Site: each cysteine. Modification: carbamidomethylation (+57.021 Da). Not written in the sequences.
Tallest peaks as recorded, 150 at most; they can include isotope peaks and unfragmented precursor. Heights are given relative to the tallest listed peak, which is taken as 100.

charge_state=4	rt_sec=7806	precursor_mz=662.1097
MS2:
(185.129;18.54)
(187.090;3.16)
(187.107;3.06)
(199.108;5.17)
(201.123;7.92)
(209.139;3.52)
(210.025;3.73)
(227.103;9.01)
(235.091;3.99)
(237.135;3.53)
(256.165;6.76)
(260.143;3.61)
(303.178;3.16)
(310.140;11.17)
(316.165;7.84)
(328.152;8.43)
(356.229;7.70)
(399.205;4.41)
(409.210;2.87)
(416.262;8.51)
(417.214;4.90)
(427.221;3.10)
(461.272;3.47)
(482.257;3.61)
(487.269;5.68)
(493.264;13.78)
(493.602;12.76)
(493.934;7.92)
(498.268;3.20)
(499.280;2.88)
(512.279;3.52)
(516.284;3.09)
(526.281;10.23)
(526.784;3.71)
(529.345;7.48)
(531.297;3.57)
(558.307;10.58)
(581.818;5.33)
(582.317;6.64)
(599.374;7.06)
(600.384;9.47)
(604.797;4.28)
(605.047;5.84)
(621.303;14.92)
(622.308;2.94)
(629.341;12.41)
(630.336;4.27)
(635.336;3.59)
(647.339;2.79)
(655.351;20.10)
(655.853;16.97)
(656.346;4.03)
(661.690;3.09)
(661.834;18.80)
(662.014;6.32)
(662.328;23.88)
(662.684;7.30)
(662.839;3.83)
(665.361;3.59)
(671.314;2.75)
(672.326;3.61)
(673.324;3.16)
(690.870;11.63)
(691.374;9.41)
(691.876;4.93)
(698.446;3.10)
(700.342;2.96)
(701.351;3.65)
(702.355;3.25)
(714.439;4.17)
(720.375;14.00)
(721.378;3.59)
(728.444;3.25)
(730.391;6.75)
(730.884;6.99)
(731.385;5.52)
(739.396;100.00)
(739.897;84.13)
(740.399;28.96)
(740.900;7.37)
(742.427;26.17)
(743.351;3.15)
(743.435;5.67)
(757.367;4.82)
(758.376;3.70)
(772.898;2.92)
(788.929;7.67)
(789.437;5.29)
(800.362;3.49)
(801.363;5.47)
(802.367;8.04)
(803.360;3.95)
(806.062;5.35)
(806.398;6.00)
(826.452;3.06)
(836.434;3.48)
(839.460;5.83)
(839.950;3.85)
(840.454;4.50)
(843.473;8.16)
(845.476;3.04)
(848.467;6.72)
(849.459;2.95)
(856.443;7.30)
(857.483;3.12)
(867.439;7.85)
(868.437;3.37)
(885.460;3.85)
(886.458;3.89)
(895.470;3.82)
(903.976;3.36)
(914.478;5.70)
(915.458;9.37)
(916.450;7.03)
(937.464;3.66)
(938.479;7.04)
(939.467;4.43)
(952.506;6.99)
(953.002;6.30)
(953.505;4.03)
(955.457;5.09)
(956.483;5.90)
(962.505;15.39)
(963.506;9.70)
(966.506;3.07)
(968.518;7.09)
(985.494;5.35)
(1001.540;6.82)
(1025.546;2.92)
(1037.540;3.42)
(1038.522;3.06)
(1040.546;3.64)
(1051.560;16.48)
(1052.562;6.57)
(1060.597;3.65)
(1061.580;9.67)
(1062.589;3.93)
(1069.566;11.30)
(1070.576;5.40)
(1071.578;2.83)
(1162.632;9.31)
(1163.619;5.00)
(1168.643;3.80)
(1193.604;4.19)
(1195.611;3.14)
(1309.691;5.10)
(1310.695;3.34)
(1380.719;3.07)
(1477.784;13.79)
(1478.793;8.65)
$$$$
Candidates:
1) IAAMKGGLPETVPAFTVNKVCGSGLK (confidence 0.99)
PTMs: only the fixed ones
Chemical formula: C117H197N31O34S2
Calculated monoisotopic mass: 2644.4081 Da
Intensity explained: 65%
Bonds covered: 19 of 25
Protein: Probable acetyl-CoA acyltransferase (SAV0354, Q99WM3)
Assignments: 739.396 (y14++), 739.897 (y14++ iso1), 740.399 (y14++ iso2), 742.427 (b8), 655.351 (y12++), 185.129 (b2), 655.853 (y12++ iso1), 1051.560 (b11-H2O), 962.505 (y9), 621.303 (y6), 720.375 (y7), 1477.784 (y14), 493.264 (y14+++), 493.602 (y14+++ iso1), 629.341 (b7), 690.870 (y13++), 1069.566 (b11), 310.140 (int PET-H2O), 526.281 (y15+++), 963.506 (y9 iso1), 1061.580 (y10), 691.374 (y13++ iso1), 1162.632 (y11), 227.103 (int PE), 1478.793 (y14 iso1), 328.152 (int PET), 493.934 (y14+++ iso2), 201.123 (int TV), 316.165 (int PAF), 356.229 (int KGGL), 788.929 (y15++), 740.900 (y14++ iso3), 968.518 (b10), 952.506 (y18++), 730.884 (y14-NH3++), 256.165 (b3), 730.391 (y14-H2O++), 848.467 (y8), 582.317 (y11++ iso1), 1052.562 (b11-H2O iso1), 953.002 (y18++ iso1), 839.460 (y16++), 743.435 (b8 iso1), 731.385 (y14-NH3++ iso1), 1070.576 (b11 iso1), 581.818 (y11++), 789.437 (y15++ iso1), 199.108 (int PE-CO), 1309.691 (y12), 691.876 (y13++ iso2), 417.214 (int PAFT), 1193.604 (b24++), 953.505 (y18++ iso2), 1062.589 (y10 iso1), 895.470 (y17-NH3++), 1168.643 (b12), 260.143 (int MK), 635.336 (y18+++), 721.378 (y7 iso1), 531.297 (y10++), 461.272 (y5), 1037.540 (y20++), 903.976 (y17++), 1310.695 (y12 iso1), 498.268 (b5-NH3), 427.221 (int PETV), 516.284 (int PAFTV), 1380.719 (y13), 622.308 (y6 iso1), 1071.578 (b11 iso2)
Apparently also in the isolation window: KQELEDLESADQALLQR [z=3] - 303.178 (y2), 416.262 (y3), 529.345 (y4), 600.384 (y5), 728.444 (y6), 843.473 (y7), 856.443 (b7), 1001.540 (y9)

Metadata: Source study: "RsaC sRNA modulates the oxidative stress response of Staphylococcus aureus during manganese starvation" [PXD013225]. Sampled organism(s): Staphylococcus aureus. Conditions of this sample: material: cytoplasmic proteins; method: label-free nanoLC-MS/MS. The protein sample was treated with trypsin for digestion.